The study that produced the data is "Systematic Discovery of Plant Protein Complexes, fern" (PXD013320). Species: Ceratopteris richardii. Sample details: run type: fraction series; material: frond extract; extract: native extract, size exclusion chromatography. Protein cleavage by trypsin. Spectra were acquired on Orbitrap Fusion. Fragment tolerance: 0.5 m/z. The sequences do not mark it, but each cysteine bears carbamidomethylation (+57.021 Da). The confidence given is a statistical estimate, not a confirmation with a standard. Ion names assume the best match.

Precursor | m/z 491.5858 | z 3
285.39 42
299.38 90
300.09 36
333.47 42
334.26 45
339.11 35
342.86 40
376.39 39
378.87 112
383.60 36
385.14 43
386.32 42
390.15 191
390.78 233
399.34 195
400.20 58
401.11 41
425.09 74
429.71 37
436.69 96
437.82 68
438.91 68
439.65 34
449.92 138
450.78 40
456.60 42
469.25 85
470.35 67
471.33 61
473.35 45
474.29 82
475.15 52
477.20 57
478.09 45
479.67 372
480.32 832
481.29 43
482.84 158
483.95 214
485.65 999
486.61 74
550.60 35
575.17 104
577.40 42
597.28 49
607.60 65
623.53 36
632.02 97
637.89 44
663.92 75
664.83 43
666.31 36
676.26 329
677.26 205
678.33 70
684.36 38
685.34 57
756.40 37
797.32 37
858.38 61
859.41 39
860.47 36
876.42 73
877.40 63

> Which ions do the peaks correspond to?
299.38 = b5(2+) | 390.15 = b7-18(2+) | 399.34 = b7(2+) | 449.92 = b8(2+) | 469.25 = b4 | 485.65 = precursor-18(3+) | 575.17 = y5 | 597.28 = b5 | 676.26 = y6 | 684.36 = b6 | 797.32 = b7 | 876.42 = y8

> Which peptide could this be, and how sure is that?
* HMTVQSLTEEGLK 0.98

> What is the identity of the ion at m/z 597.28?
You are looking at b5 at m/z 597.28, which corresponds to the first 5 residues (HMTVQ), charge 1+.